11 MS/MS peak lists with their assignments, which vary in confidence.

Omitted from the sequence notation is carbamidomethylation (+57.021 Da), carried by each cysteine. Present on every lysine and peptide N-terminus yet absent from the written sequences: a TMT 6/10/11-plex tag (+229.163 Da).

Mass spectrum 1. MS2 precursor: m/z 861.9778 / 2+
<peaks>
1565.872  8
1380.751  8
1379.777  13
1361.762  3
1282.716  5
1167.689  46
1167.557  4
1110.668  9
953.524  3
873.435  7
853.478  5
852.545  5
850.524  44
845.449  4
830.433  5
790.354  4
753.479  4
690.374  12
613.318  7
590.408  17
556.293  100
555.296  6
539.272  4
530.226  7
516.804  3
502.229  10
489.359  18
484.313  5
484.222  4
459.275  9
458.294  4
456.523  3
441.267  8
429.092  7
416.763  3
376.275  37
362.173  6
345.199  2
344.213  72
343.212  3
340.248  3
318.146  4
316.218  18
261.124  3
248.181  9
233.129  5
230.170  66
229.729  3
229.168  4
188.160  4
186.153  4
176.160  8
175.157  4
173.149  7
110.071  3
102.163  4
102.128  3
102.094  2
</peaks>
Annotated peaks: cleaved tag at 230.170; internal PY-CO at 233.129; internal PY at 261.124; a1 at 316.218; internal GPY at 318.146; b1 at 344.213; internal PYT at 362.173; y1 at 376.275; y5-H2O++ at 416.763; b2 at 441.267; y2 at 489.359; internal PN[+0.9840]GPY at 530.226; b3-NH3 at 539.272; b3 at 556.293; y3 at 590.408; b4 at 613.318; y10++ at 690.374; y4 at 753.479; y5 at 850.524; b6 at 873.435
Best match: NPN[+0.9840]GPYPYTLK [firm]
Mods: deamidation on N3
Precursor error: +0.9 ppm
Backbone bonds with an ion: 9 of 10
Order not fixed by the main ion series: P5-Y6

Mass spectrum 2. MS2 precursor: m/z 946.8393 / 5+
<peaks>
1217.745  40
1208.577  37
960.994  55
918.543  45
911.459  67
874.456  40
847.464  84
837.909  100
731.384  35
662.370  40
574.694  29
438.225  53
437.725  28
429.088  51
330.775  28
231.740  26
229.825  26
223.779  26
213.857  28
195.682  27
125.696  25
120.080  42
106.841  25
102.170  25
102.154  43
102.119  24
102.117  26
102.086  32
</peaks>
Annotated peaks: F immonium at 120.080; y8++ at 437.725; y8++ isotope at 438.225; y6 at 662.370; b13++ at 837.909; y8 at 874.456; b14++ at 911.459; b15++ at 960.994
Best match: FAESTEISELSHNFVMVNLEDEEEPRDEDFSPDGGYIPR as its M+1 isotope [tentative] or FAESTEISELSHNFVMVN[+0.9840]LEDEEEPRDEDFSPDGGYIPR [speculative]
The 1 Da shift has two readings: isotope or deamidation.

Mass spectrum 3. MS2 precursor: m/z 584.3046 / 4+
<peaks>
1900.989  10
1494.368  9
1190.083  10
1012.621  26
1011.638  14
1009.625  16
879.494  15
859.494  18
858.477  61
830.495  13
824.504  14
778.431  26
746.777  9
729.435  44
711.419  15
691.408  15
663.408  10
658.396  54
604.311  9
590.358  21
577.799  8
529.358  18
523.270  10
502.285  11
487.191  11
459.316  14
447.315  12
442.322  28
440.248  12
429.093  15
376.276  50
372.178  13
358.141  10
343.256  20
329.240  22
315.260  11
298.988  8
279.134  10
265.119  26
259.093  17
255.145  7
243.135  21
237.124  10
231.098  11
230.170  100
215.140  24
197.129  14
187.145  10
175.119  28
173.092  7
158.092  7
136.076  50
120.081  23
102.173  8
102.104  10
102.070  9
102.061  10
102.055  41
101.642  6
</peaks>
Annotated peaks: E immonium at 102.055; Y immonium at 136.076; cleaved tag at 230.170; b1 at 329.240; internal ELE at 372.178; y1 at 376.276; b2 at 442.322; b3 at 529.358; b4 at 658.396; b5-H2O at 711.419; b5 at 729.435; b6 at 858.477
Best match: VISEAELEEYTSTM[+15.9949]EK as its M+1 isotope [fair]

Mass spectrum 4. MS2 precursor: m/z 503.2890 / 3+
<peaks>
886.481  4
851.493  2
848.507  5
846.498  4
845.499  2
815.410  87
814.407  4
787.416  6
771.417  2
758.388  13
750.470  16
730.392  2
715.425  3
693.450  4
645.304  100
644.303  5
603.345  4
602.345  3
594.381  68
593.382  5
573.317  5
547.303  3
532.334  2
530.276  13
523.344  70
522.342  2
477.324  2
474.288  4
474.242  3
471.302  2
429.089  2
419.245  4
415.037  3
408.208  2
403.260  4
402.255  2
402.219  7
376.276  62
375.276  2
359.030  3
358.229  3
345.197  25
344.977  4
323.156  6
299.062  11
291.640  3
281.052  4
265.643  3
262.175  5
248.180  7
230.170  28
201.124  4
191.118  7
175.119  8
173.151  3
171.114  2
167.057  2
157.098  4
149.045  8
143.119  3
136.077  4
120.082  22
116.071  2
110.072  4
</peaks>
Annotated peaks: F immonium at 120.082; internal LG-CO at 143.119; internal GV at 157.098; internal LG at 171.114; cleaved tag at 230.170; y2++ at 262.175; b1 at 345.197; y1 at 376.276; b2 at 402.219; y2 at 523.344; b3 at 530.276; y3 at 594.381; b4 at 645.304; y4 at 693.450; a5 at 730.392; y5 at 750.470; b5 at 758.388; a6 at 787.416; b6 at 815.410
Best match: N[+0.9840]GQDLGVAFK [firm]
Mods: deamidation on N1
Precursor error: +0.3 ppm
Backbone bonds with an ion: 9 of 9
Order not fixed by the main ion series: none

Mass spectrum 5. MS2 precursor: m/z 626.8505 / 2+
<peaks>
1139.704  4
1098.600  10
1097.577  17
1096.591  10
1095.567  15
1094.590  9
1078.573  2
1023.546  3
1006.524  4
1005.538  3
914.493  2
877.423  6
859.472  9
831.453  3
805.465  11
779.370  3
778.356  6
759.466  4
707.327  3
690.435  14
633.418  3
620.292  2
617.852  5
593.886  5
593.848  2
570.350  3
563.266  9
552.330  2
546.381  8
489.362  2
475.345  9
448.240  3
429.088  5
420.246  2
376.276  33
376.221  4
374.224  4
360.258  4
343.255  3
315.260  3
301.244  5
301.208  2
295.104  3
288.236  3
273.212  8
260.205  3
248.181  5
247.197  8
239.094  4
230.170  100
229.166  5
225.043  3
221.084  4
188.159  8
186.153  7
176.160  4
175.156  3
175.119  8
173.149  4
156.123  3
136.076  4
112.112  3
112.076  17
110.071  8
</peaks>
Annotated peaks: cleaved tag at 230.170; y1 at 376.276; a1 at 420.246; b1 at 448.240; y2 at 475.345; y3 at 546.381; b2 at 563.266; precursor-H2O++ at 617.852; b3 at 620.292; y4 at 633.418; y5 at 690.435; b4 at 707.327; b5 at 778.356; y6 at 805.465; b6 at 877.423
Best match: W[+31.9898]DGSAVK [good]
Mods: dioxidation on W1
Precursor error: -0.0 ppm
Backbone bonds with an ion: 6 of 6
Order not fixed by the main ion series: none

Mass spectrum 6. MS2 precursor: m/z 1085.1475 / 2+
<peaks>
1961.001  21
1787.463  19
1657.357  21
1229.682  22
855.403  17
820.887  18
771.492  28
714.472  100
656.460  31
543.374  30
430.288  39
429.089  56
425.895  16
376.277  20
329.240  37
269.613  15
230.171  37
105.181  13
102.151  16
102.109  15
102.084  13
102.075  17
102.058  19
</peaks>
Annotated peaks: cleaved tag at 230.171; b1 at 329.240; y1 at 376.277; b2 at 430.288; b3 at 543.374; b4 at 656.460; y4 at 714.472; b5 at 771.492; b10 at 1229.682
Best match: VTILN[+0.9840]GASQDLIPQLK [fair]

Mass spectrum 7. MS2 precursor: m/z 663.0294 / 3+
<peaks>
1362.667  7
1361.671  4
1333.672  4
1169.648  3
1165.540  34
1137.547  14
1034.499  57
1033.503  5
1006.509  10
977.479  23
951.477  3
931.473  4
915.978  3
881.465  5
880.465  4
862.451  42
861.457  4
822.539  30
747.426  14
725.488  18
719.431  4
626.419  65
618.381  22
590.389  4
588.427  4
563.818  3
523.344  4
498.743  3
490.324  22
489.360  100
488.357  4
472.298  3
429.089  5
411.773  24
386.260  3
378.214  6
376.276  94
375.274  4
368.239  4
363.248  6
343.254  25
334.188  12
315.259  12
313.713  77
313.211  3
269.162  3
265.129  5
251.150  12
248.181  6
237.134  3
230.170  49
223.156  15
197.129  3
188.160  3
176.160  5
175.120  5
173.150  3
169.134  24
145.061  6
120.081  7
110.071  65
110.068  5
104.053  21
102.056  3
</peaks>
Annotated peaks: E immonium at 102.056; M immonium at 104.053; H immonium at 110.071; F immonium at 120.081; internal PV-CO at 169.134; internal PV at 197.129; internal HL-CO at 223.156; cleaved tag at 230.170; internal VH at 237.134; internal HL at 251.150; y3++ at 313.713; a1 at 315.259; internal PVH at 334.188; b1 at 343.254; y4++ at 363.248; y1 at 376.276; y5++ at 411.773; y2 at 489.360; b2 at 490.324; a3 at 590.389; b3 at 618.381; y3 at 626.419; a4 at 719.431; y4 at 725.488; b4 at 747.426; y5 at 822.539; b5 at 862.451; b6 at 977.479; a7 at 1006.509; b7 at 1034.499; a8 at 1137.547; b8 at 1165.540; a10 at 1333.672; b10 at 1361.671
Best match: LFQEDN[+0.9840]GMPVHLK [firm]
Mods: deamidation on N6
Precursor error: +0.7 ppm
Backbone bonds with an ion: 12 of 12
Order not fixed by the main ion series: none

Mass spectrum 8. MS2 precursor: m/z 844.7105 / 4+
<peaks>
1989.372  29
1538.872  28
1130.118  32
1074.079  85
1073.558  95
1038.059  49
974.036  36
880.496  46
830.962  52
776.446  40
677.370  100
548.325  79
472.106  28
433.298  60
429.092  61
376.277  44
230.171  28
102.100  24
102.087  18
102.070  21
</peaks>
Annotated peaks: cleaved tag at 230.171; y1 at 376.277; y2 at 433.298; y3 at 548.325; y4 at 677.370; y5 at 776.446; b11++ at 830.962; b12++ at 880.496; b15++ at 1038.059; b16++ at 1073.558; b17++ at 1130.118
Best match: NGFEPASLKEEVGEEAIVELVEN[+0.9840]GK [good]
Mods: deamidation on N23
Precursor error: +1.9 ppm
Backbone bonds with an ion: 10 of 24
Order not fixed by the main ion series: N1-E11, G13-E15, V18-L20

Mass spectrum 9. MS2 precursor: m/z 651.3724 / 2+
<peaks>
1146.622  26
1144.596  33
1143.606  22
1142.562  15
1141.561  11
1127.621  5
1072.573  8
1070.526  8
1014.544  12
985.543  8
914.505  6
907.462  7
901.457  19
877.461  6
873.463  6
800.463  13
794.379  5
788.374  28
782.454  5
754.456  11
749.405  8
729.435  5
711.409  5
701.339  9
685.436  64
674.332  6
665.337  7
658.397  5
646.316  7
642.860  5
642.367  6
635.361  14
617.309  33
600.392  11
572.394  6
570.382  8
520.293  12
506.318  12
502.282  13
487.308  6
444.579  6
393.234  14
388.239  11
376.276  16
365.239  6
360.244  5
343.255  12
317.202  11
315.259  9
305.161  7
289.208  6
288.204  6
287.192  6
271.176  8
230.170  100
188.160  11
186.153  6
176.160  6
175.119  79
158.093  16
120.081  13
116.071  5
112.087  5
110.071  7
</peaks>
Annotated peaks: R-NH3 immonium at 112.087; y1-NH3 at 158.093; y1 at 175.119; cleaved tag at 230.170; y2-NH3 at 271.176; y2 at 288.204; a1 at 289.208; b1 at 317.202; a2 at 360.244; b2 at 388.239; b3 at 502.282; b4 at 617.309; precursor-H2O++ at 642.367; precursor-NH3++ at 642.860; b5 at 674.332; y6 at 685.436; b6 at 788.374; y7 at 800.463; a7 at 873.463; b7 at 901.457; y8 at 914.505; y9 at 985.543; b8 at 1014.544; b9 at 1127.621
Best match: SANN[+0.9840]GNLLLR [firm]
Mods: deamidation on N4
Precursor error: +0.0 ppm
Backbone bonds with an ion: 9 of 9
Order not fixed by the main ion series: none

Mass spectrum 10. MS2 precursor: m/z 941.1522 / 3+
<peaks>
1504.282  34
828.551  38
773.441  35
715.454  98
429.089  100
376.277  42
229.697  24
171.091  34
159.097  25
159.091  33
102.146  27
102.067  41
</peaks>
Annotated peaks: W immonium at 159.091; y1 at 376.277; y4 at 715.454; b7 at 773.441; y5 at 828.551
Best match: TAAASAALDSEEEWEAMLPELK as its M+1 isotope [tentative]

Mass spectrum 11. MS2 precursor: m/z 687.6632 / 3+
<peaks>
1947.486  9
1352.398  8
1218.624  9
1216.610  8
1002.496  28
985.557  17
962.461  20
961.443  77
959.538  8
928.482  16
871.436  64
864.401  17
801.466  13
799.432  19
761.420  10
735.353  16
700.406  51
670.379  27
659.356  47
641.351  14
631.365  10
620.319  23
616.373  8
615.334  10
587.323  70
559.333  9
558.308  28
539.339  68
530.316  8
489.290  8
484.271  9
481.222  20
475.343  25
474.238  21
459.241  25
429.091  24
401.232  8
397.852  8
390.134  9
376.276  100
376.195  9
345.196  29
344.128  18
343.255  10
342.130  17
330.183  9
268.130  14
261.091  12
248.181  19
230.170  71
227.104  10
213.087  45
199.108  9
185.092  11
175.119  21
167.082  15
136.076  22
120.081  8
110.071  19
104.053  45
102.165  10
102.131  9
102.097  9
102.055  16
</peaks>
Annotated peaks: E immonium at 102.055; M immonium at 104.053; Y immonium at 136.076; cleaved tag at 230.170; internal PDM at 344.128; b1 at 345.196; y1 at 376.276; internal MEE at 390.134; b2 at 459.241; a3 at 530.316; y2 at 539.339; b3 at 558.308; a4 at 631.365; b4-H2O at 641.351; b4 at 659.356; y3 at 670.379; b6 at 871.436
Best match: N[+0.9840]NVTPDMMEEMYK [firm]
Mods: deamidation on N1
Precursor error: +0.4 ppm
Backbone bonds with an ion: 8 of 12
Order not fixed by the main ion series: P5-D6, M7-E10

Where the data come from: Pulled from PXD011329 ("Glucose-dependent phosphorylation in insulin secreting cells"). The sample material stems from Rattus norvegicus. enzyme=trypsin. Instrument | LTQ Orbitrap Elite.